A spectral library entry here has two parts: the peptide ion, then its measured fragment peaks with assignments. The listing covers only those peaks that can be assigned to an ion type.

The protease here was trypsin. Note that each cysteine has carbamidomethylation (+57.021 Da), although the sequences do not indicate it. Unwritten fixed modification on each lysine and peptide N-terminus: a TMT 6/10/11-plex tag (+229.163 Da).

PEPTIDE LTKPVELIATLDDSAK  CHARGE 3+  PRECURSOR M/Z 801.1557
187.143 : 6 int TL-CO
215.138 : 3 int TL
230.169 : 56 cleaved tag
315.258 : 7 a1+
326.169 : 3 int PVE
343.253 : 12 b1+
376.274 : 29 y1+
401.282 : 16 b3++
439.253 : 3 int PVEL
444.300 : 5 b2+
447.311 : 14 y2+
459.311 : 3 int TK
499.342 : 12 b5++
534.343 : 50 y3+
563.863 : 100 b6++
620.404 : 68 b7++
649.369 : 25 y4+
676.946 : 31 b8++
677.448 : 33 b8++ isotope
712.464 : 21 b9++
712.966 : 24 b9++ isotope
753.982 : 13 b10-H2O++
754.484 : 17 b10-H2O++ isotope
762.987 : 6 b10++
763.495 : 7 b10++ isotope
764.394 : 32 y5+
773.560 : 3 a3+
795.483 : 4 precursor-NH3+++
877.473 : 12 y6+
978.523 : 15 y7+
1049.563 : 16 y8+
1126.718 : 7 b6+
1162.642 : 5 y9+
1239.804 : 5 b7+
1275.727 : 3 y10+
1600.895 : 2 y13+
1601.885 : 3 y13+ isotope
Posterior probability: 99%